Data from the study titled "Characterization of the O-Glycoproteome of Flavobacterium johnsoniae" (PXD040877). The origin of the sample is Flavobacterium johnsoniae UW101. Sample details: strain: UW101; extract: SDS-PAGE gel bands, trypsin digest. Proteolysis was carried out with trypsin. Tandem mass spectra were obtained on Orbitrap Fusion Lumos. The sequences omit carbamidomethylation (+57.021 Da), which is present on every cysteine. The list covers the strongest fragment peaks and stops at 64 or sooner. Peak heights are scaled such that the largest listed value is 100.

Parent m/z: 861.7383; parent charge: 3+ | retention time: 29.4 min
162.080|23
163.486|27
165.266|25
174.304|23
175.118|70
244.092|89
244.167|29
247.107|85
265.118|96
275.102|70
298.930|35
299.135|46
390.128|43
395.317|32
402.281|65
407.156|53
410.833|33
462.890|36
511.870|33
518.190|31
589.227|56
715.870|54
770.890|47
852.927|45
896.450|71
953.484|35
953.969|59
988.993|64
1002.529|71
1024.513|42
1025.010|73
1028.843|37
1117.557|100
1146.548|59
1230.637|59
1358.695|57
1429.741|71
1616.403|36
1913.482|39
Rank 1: EYDQAANSFQAQIDNNKEDKVR
Posterior probability: 99%
Modified residues: none
Mass error: -2.6 ppm
Species: Flavobacterium johnsoniae
Precursor neutral mass: 2582.193 Da
Stretches of unproven order: E1-Q4, F9-Q10, N15-D19, K20-V21
Fragment matches:
175.118  y1
402.281  y3
1002.529  y8
1117.557  y9
1230.637  y10
1358.695  y11
1429.741  y12
852.927  y14²⁺
896.450  y15²⁺
953.484  y16²⁺
988.993  y17²⁺
1024.513  y18²⁺
770.890  y13-NH3²⁺
275.102  b2-H2O
390.128  b3-H2O
518.190  b4-H2O
589.227  b5-H2O
265.118  a2
244.092  DQ internal
407.156  YDQ internal
1025.010  y18²⁺ 13C